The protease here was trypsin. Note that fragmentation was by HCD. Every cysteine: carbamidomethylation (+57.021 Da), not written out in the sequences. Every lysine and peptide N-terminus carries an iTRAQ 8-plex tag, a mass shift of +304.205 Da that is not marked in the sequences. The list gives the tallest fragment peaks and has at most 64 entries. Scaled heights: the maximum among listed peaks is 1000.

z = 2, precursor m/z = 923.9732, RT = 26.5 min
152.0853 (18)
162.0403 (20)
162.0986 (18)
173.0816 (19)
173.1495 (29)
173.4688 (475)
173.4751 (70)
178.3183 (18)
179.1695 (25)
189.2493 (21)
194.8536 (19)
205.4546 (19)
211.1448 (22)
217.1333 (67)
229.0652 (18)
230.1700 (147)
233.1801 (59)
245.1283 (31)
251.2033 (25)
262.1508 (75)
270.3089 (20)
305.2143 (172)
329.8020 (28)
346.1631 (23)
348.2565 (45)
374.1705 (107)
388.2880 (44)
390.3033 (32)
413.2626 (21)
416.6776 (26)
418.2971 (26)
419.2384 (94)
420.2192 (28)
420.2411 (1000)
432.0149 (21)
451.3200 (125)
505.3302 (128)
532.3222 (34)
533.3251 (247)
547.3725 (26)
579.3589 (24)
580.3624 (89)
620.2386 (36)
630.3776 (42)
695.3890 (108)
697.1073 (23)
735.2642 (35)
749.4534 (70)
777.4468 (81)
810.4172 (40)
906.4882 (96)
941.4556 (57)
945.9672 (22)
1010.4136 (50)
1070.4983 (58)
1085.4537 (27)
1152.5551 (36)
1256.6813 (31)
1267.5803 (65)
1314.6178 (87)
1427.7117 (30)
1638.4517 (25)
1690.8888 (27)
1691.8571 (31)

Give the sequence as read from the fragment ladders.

Charge 2+ and m/z 923.9732 put the neutral mass of the precursor at 1845.932 Da.

The y series is read from the C-terminus and starts from water plus a proton (19.018):
y1 451.3200: +432.3022 = K(+304.21)
y2 580.3624: +129.0424 = E
y3 695.3890: +115.0266 = D
y4 810.4172: +115.0282 = D
y5 941.4556: +131.0384 = M
y6 1070.4983: +129.0427 = E
y8 1314.6178: +244.1195 = a gap that could be F + P, or L/I + M
y9 1427.7117: +113.0939 = L/I
Last y ion to whole peptide (MH+): 419.23 = D with the terminal +304.21

In the b series, reading runs from the N-terminus and begins at a proton (1.007):
b1 420.2411: +419.2338 = D with the terminal +304.21
b2 533.3251: +113.0840 = L/I
b3 630.3776: +97.0525 = P
b4 777.4468: +147.0692 = F
b5 906.4882: +129.0414 = E
b7 1152.5551: +246.0669 = a gap that could be D + M
b8 1267.5803: +115.0252 = D
Difference between MH+ less water and the last b ion: 561.35 = a gap that could be E + K(+304.21)

The matched peptide reads DLPFEMDDEK and has a calculated mass of 1845.928 Da. Note that the steps do not separate L from I.

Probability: 99%
Explained peaks: 451.32: y1 | 580.36: y2 | 695.39: y3 | 810.42: y4 | 941.46: y5 | 1070.50: y6 | 1314.62: y8 | 1427.71: y9 | 420.24: b1 | 533.33: b2 | 630.38: b3 | 777.45: b4 | 906.49: b5 | 1152.56: b7 | 1267.58: b8 | 505.33: a2 | 749.45: a4 | 211.14: internal-LP | 217.13: internal-PF-CO | 245.13: internal-PF | 374.17: internal-PFE | 620.24: internal-PFEMD | 735.26: internal-PFEMDD | 305.21: tag ion